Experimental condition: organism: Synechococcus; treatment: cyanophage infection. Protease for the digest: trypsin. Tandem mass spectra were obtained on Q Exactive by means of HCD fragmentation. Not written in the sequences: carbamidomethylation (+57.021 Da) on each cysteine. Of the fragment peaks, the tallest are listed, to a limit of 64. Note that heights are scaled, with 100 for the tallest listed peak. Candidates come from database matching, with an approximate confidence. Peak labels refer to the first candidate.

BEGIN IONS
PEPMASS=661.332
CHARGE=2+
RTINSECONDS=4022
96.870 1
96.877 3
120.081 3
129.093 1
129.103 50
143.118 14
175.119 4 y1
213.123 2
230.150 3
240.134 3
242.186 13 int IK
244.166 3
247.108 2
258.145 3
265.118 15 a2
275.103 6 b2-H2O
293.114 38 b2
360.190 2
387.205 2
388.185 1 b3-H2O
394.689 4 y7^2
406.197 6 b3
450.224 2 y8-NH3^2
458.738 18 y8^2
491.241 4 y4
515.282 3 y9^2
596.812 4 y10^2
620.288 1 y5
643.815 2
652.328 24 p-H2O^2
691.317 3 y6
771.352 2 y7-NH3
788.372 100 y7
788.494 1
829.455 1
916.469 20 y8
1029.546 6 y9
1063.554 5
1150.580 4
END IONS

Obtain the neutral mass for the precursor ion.
(m/z − 1.00728) × 2 = 1320.649 Da.

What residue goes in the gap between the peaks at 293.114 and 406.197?
The gap is 113.083, which matches leucine or isoleucine (L/I), residue mass 113.084.

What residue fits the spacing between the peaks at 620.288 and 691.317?
The spacing comes out at 71.029. That corresponds to alanine (A), residue mass 71.037.

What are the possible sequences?
1. EYIKPAEQGMR [high, 99%]

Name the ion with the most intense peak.
The ion y7 accounts for m/z 788.372: the last 7 residues (PAEQGMR), charge 1+.

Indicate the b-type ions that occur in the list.
b2 and b3.

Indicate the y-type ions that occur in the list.
y1, y4, y5, y6, y7, y8, y9 and y10.

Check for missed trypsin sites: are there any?
None.